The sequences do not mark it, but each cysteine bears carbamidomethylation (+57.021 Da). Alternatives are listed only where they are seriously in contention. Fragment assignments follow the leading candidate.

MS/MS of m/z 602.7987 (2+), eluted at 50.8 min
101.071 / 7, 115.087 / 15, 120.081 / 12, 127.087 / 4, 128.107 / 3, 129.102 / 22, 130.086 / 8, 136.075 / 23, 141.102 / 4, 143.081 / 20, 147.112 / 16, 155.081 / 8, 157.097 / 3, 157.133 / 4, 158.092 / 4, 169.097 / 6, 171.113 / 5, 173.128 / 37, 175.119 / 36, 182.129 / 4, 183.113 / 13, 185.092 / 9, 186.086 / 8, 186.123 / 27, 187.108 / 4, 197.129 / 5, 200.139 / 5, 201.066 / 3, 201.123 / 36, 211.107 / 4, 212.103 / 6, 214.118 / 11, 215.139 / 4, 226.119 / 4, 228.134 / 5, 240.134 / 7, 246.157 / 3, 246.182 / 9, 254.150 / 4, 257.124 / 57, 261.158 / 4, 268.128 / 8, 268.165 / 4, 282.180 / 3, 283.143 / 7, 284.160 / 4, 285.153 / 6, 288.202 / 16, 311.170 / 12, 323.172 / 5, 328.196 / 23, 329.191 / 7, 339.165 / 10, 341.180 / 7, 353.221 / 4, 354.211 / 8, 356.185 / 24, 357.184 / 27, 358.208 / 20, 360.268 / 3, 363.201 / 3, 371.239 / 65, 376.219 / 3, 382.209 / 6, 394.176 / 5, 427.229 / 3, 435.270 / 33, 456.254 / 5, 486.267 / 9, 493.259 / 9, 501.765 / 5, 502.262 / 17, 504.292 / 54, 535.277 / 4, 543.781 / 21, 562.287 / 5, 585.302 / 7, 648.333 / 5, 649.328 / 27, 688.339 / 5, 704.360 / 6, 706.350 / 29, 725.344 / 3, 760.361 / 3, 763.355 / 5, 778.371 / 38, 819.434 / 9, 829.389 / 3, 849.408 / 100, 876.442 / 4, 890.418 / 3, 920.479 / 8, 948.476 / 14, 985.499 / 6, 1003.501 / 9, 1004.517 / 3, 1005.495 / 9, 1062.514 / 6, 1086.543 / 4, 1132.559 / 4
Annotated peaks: 175.119 y1+ +R, 371.239 y3+ +PV, 486.267 y4+ +D, 649.328 y5+ +Y, 778.371 y6+ +E, 849.408 y7+ +A, 948.476 y8+ +V, 1062.514 y9+ +N, 143.081 b2+ +AA, 257.124 b3+ +N, 427.229 b5+ +VA, 158.092 y1-NH3+, 354.211 y3-NH3+, 760.361 y6-H2O+, 339.165 b4-NH3+, 115.087 a2+, 285.153 internal ANV, 136.075 Y immonium
Rank 1: AANVAEYDPVR
How sure: confident, 99%
Alternative assignments: none in contention
Molecular formula: C52H81N15O18
Monoisotopic mass: 1203.5884 Da
Precursor error: -4.6 ppm
Explained intensity: 36%
Cleavages seen: 8 of 10
Protein match: Protein kinase domain-containing protein (AXG93_1847s1390, A0A176VIR0)
Organism: Marchantia polymorpha
Residues whose order the peaks leave open: P9-V10

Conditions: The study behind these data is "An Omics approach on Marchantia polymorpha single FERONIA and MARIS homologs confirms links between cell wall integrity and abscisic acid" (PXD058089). Sampled organism(s): Marchantia polymorpha. Recorded for this sample: run type: fraction series; material: thallus with rhizoids; pooled conditions: Tak-1, Tak-2, Mpfer-1, Mpmri-1; extract: strong cation exchange fractionation; fraction: SCX fraction 5. The peptides result from digestion with trypsin. The measurements used Q Exactive Plus as the mass spectrometer and HCD for fragmentation.